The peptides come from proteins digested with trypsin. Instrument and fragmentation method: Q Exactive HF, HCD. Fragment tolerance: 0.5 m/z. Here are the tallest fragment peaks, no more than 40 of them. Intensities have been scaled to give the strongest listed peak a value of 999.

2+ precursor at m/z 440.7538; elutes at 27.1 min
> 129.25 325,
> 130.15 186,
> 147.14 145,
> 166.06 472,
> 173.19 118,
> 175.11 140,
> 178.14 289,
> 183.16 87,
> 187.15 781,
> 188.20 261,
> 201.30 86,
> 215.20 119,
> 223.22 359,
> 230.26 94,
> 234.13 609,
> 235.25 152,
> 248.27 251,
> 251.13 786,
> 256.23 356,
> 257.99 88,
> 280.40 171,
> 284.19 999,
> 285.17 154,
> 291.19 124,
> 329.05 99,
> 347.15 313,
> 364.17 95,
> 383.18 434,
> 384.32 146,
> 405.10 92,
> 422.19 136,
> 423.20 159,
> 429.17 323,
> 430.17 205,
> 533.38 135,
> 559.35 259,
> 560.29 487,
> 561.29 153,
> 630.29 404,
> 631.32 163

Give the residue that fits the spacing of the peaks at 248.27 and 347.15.
For a gap of 98.88, the match is valine (V), with residue mass 99.07.

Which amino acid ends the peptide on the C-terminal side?
That is lysine (K).

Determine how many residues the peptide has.
7 residues long.

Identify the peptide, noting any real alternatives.
LHPWVTK
Conf.: confident, 99%

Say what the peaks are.
147.14 = y1; 223.22 = a2; 248.27 = y2; 251.13 = b2; 347.15 = y3; 533.38 = y4; 630.29 = y5; 631.32 = y5 13C

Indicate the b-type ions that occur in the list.
b2.

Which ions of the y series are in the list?
y1, y2, y3, y4 and y5.